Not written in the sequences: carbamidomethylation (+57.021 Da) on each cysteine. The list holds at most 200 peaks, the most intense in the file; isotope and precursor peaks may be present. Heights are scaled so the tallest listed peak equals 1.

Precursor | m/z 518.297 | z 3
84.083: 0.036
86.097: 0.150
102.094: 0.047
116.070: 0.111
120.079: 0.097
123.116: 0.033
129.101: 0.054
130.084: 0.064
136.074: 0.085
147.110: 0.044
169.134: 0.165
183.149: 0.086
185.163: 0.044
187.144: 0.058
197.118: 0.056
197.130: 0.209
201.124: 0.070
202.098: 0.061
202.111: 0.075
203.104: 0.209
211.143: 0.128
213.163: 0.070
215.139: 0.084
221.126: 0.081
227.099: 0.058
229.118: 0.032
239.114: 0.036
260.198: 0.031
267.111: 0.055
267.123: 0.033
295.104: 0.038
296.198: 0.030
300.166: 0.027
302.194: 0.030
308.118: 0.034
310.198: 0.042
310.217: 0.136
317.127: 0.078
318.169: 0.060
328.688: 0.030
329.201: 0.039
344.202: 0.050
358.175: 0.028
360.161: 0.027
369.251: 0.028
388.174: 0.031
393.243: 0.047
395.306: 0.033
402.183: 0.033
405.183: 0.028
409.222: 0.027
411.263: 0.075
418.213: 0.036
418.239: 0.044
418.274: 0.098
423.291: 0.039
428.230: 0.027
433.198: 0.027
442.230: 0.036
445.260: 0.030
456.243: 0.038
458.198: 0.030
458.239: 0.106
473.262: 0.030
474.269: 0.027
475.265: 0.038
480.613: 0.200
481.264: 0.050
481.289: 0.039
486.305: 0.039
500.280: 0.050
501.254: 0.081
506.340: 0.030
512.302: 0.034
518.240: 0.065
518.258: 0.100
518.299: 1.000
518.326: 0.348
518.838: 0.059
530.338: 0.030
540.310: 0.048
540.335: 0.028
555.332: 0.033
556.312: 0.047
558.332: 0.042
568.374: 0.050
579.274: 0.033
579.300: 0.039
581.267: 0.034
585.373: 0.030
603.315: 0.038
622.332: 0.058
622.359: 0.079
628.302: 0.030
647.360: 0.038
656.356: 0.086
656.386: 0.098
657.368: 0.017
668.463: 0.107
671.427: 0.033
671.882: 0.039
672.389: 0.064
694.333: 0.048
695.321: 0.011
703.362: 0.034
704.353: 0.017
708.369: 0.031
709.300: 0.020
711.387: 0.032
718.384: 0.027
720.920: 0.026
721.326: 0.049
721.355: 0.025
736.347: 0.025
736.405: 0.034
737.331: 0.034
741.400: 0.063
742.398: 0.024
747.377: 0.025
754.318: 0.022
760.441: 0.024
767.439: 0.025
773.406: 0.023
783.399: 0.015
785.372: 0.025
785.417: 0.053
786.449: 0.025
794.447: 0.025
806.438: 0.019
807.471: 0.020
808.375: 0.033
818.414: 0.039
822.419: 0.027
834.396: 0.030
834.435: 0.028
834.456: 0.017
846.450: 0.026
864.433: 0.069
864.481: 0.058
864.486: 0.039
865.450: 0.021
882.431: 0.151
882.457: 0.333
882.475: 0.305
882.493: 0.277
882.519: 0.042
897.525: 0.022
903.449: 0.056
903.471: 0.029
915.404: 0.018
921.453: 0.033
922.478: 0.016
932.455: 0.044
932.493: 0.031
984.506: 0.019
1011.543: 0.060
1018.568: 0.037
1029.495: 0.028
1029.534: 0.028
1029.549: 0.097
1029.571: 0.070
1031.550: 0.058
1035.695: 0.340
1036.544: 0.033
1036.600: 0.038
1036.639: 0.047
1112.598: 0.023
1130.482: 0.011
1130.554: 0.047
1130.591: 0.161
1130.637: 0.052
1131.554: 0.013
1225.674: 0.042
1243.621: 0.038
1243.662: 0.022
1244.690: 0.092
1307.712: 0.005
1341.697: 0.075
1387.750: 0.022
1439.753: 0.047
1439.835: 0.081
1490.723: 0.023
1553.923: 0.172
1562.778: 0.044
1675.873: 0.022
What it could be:
#1 LPVLTFPETHTGLK (confident)
Formula: C73H117N17O20
Cleavages seen: 12 of 13
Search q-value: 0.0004
Observed mass: 1551.869 Da
Residues the ladder does not order: T11-G12
Assignments: 147.110 is y1; 260.198 is y2; 418.274 is y4; 555.332 is y5; 656.386 is y6; 328.688 is y6++; 785.417 is y7; 882.475 is y8; 1029.549 is y9; 1130.591 is y10; 1243.621 is y11; 622.332 is y11++; 671.882 is y12++; 1439.753 is y13; 211.143 is b2; 310.217 is b3; 423.291 is b4; 671.427 is b6; 897.525 is b8; 647.360 is b12++; 129.101 is y1-H2O; 130.084 is y1-NH3; 201.124 is y4-NH3++; 767.439 is y7-H2O; 864.481 is y8-H2O; 865.450 is y8-NH3; 1011.543 is y9-H2O; 1112.598 is y10-H2O; 1225.674 is y11-H2O; 711.387 is y13-H2O++; 506.340 is b5-H2O; 183.149 is a2; 395.306 is a4; 512.302 is parent-H2O+++; 518.299 is parent+++; 409.222 is internal HTGL; 411.263 is internal PVLT; 558.332 is internal PVLTF; 84.083 is imm K-NH3; 86.097 is imm L/I; 120.079 is imm F; 672.389 is y12++ isotope

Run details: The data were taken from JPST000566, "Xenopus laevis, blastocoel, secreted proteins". organism=Xenopus laevis. Proteins were proteolysed with trypsin.